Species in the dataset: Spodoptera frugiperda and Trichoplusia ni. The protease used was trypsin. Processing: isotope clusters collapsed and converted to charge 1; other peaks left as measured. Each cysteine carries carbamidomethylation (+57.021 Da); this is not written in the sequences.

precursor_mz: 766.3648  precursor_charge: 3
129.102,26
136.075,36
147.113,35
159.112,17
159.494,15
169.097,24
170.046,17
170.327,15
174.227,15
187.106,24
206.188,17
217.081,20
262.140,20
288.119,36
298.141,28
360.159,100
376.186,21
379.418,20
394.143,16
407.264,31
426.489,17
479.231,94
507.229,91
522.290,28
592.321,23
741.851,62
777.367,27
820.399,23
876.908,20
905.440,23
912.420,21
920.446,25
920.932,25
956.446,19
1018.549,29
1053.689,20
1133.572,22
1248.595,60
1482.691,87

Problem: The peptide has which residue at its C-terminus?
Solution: It is lysine (K).

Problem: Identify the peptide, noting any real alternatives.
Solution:
* VSEAASNGVSFDDIKGETDIDK [very high, 99%]

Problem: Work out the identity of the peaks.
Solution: y1-H2O = 129.10, y1 = 147.11, a2 = 159.11, b2-H2O = 169.10, b2 = 187.11, internal-SE = 217.08, y2 = 262.14, internal-SEA = 288.12, b3-H2O = 298.14, y13²⁺ = 741.85, y7 = 777.37, y16²⁺ = 876.91, y8 = 905.44, y17²⁺ = 920.45, y9 = 1018.55, y10 = 1133.57, y11 = 1248.60, y13 = 1482.69

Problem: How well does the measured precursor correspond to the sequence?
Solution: That is an error of +0.8 ppm, since the calculated m/z is 766.3642.

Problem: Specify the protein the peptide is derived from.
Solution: Uncharacterized protein LOC113507617 (LOC113507617, A0A7E5X1D7, Trichoplusia ni), residues 21 to 42.

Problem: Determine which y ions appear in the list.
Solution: y1, y2, y7, y8, y9, y10, y11, y13, y16 and y17.

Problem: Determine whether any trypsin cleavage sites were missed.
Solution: 1, on the C-terminal side of K15.